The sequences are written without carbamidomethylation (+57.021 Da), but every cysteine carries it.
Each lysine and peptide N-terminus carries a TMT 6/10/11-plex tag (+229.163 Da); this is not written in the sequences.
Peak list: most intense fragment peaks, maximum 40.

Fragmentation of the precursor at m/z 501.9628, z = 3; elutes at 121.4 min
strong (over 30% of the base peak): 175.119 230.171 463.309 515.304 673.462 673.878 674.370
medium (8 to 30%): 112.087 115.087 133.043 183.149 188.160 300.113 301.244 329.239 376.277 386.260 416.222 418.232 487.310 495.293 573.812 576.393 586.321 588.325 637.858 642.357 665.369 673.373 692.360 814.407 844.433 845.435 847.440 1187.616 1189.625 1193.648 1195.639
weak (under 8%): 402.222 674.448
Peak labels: 376.277 is y1, 463.309 is y2, 576.393 is y3, 495.293 is y6^2+, 588.325 is y8^2+, 329.239 is b1, 386.260 is b2, 515.304 is b3, 416.222 is b5^2+, 814.407 is b5-NH3, 301.244 is a1, 487.310 is a3, 112.087 is immonium R-NH3, 133.043 is immonium C(cam), 230.171 is cleaved tag
Ranked matches:
* VGECRPLSK (prob. 99%)
Molecular formula: C59[13C]8H116N16[15N]2O18S
Precursor error: +1.4 ppm
Backbone bonds with an ion: 7 of 8
Observed mass: 1502.867 Da
Order not shown by the fragments: C4-R5

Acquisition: The biological material was derived from Mus musculus. 4xS1m aptamer RNA affinity pulldown from cryomilled lysates, RNase A elution, reduction/alkylation, trypsin digestion, C18 desalting, TMT 6plex labelling; nano-UPLC C18 180 min gradient, Orbitrap Elite data-dependent top-15 HCD. Conditions of this sample: strain: C3H/10T1/2; material: cell lysate; extract: 4xS1m aptamer RNA pulldown, RNase A eluate. Digestion of the proteins employed trypsin. Fragmentation: HCD; instrument: LTQ Orbitrap Elite.